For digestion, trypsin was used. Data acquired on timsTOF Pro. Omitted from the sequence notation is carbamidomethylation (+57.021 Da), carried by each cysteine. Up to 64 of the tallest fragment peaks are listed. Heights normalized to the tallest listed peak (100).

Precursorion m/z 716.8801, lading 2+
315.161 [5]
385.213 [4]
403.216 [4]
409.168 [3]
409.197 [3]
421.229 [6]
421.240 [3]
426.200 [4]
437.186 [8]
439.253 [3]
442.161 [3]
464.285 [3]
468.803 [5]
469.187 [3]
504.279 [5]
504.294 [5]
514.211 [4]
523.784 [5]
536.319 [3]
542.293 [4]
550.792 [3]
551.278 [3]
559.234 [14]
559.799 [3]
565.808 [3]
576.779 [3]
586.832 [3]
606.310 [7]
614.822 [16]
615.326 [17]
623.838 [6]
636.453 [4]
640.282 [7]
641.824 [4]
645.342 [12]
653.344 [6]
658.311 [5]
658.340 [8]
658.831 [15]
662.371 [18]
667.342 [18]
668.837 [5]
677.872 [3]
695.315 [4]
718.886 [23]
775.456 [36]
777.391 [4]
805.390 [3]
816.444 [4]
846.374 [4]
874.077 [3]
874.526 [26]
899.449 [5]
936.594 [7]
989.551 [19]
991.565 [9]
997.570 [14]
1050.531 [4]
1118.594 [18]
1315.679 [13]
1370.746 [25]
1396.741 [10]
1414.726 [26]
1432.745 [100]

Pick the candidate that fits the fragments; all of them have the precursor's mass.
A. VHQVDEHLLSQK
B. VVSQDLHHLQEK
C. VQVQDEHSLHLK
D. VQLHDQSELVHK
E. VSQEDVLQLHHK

The peptide is VSQEDVLQLHHK (E).

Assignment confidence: 0.99
Marked peaks: 1432.745 -> precursor; 775.456 -> y6; 874.526 -> y7; 989.551 -> y8; 667.342 -> y11++; 1118.594 -> y9; 662.371 -> y5; 615.326 -> y10-NH3++; 614.822 -> y10-H2O++; 658.831 -> y11-NH3++; 559.234 -> b5; 1315.679 -> y11-H2O; 645.342 -> y5-NH3; 658.340 -> y11-H2O++; 640.282 -> b6-H2O; 623.838 -> y10++; 421.229 -> y3; 315.161 -> b3; 658.311 -> b6; 899.449 -> b8; 403.216 -> y3-H2O; 426.200 -> b4-H2O; 550.792 -> y9-H2O++; 551.278 -> y9-NH3++; 559.799 -> y9++